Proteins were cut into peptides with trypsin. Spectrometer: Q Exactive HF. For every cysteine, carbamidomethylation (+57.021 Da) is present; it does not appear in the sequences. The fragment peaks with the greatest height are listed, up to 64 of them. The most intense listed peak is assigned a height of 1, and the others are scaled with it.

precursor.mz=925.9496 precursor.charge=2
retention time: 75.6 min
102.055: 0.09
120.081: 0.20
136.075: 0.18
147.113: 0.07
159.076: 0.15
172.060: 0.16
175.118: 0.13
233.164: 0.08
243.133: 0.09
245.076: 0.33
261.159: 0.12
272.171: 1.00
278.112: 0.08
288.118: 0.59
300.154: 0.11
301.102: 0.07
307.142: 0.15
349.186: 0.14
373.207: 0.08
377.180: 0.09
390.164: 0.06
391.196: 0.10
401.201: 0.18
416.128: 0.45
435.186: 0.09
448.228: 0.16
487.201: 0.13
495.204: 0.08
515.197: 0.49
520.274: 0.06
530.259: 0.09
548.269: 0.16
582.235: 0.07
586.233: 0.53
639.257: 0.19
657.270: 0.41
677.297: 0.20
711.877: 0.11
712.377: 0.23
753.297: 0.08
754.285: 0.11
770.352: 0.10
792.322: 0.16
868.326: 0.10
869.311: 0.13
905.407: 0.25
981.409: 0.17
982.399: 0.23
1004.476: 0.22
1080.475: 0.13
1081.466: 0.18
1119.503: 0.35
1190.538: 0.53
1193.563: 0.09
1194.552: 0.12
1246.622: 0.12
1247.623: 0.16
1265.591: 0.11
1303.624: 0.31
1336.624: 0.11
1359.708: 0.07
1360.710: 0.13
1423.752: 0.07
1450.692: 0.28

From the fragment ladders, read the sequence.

Precursor record: m/z 925.9496 | charge 2+ | neutral mass 1849.885 Da.

y series (read from the C-terminus; start 19.018, water plus a proton):
y1 175.118: +156.100 = R
y3 448.228: +273.110 = possibly C(+57.02) + L/I, or S + W
y5 677.297: +229.069 = possibly D + N
y6 792.322: +115.025 = D
y7 905.407: +113.085 = L/I
y8 1004.476: +99.069 = V
y9 1119.503: +115.027 = D
y10 1190.538: +71.035 = A
y11 1303.624: +113.086 = L/I
y12 1450.692: +147.068 = F
How far from the last y ion to MH+? 400.20 = an open gap

In the b series, reading runs from the N-terminus and begins at a proton (1.007):
b2 159.076: +158.069 = possibly A + S, or G + T
b3 288.118: +129.042 = E
b4 401.201: +113.083 = L/I
b5 548.269: +147.068 = F

These steps get as far as <gap 158.069>ELFLADVLD<gap 229.069><gap 273.110>R, leaving the gaps open. L is written for L/I.

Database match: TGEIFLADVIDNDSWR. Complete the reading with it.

The gap of 158.069 is TG, calculated 158.069.
The gap of 229.069 is ND, calculated 229.070.
The gap of 273.110 is SW, calculated 273.111.
Calculated mass 1849.885 Da; observed 1849.885 Da.

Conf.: secure, 99%
Matched peaks:
ion	m/z
E immonium	102.055
F immonium	120.081
b2	159.076
y1	175.118
b3	288.118
internal-GEI	300.154
a4	373.207
b4	401.201
y3	448.228
a5	520.274
b5-H2O	530.259
b5	548.269
y5	677.297
y6	792.322
y7	905.407
y8	1004.476
y9	1119.503
y10	1190.538
y11	1303.624
y12	1450.692